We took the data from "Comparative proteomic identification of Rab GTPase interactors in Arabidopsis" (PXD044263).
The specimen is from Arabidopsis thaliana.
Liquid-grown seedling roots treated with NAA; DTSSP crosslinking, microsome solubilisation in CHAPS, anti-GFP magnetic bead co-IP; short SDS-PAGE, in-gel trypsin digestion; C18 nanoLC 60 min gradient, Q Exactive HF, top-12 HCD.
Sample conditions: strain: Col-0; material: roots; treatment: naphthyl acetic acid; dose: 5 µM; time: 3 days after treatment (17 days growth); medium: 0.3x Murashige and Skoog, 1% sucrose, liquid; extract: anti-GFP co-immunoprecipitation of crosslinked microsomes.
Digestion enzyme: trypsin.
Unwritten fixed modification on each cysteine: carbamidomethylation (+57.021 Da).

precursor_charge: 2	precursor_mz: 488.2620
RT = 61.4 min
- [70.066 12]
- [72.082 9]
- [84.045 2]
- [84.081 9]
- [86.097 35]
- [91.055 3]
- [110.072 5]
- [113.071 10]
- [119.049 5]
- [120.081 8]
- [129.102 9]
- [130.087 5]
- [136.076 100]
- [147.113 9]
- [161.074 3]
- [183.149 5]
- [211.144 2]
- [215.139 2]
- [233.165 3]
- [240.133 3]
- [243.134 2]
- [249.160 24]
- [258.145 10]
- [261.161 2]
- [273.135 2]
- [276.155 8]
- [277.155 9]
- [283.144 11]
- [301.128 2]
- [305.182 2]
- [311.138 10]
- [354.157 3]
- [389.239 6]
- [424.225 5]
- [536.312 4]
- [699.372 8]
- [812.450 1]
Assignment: YLYFLEK, firm, 99%
Molecular formula: C50H70N8O12; Calculated mass: 974.5113 Da; Precursor mass error: -1.9 ppm; Bonds covered: 6 of 6; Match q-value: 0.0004; Measured neutral mass: 974.509 Da; Residues the ladder does not order: none
Fragment annotation: 136.076 immonium Y | 86.097 immonium L/I | 249.160 a2 | 283.144 int(YF-CO) | 311.138 int(YF) | 258.145 y2-H2O | 129.102 y1-H2O | 147.113 y1 | 277.155 b2 | 84.081 immonium K-NH3 | 699.372 y5 | 120.081 immonium F | 276.155 y2 | 389.239 y3 | 130.087 y1-NH3 | 424.225 int(LYF) | 536.312 y4 | 233.165 int(FL-CO) | 261.161 int(FL) | 84.045 immonium E-H2O | 243.134 int(LE) | 215.139 int(LE-CO) | 812.450 y6